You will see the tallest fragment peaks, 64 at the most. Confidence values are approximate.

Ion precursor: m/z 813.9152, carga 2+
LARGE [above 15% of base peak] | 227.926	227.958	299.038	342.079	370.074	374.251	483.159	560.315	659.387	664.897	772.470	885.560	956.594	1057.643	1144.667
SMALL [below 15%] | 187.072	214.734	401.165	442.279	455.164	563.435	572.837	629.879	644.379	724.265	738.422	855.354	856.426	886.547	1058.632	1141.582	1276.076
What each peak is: y3 +ARK = 374.251; y5 +GE = 560.315; y6 +V = 659.387; y7 +L = 772.470; y8 +I = 885.560; y9 +A = 956.594; y10 +T = 1057.643; y11 +S = 1144.667; y11++ = 572.837; y13++ +AL = 664.897; y14++ +M[+15.9949] = 738.422; b2 +C[+47.9847]M[+15.9949] = 299.038; b3 +A = 370.074; b4 +L = 483.159; b8 = 855.354; b7-H2O = 724.265; a3 = 342.079; a4 = 455.164; internal GE = 187.072
Putative peptide: C[+47.9847]M[+15.9949]ALSTAILVGEARK (strong)
Modified residues: trioxidation on C1 and oxidation on M2
Chemical formula: C66H119N19O24S2
Mass error: +2.6 ppm
Explained intensity: 72%
Backbone bonds with an ion: 11 of 14
Neutral mass: 1625.816 Da

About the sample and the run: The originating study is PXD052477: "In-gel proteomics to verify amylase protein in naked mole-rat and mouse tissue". The study's record names Mus musculus and Heterocephalus glaber. Sample details: extract: in-gel tryptic digest. The protein sample was treated with trypsin for digestion. Acquisition details: instrument Orbitrap Exploris 480, fragmentation HCD.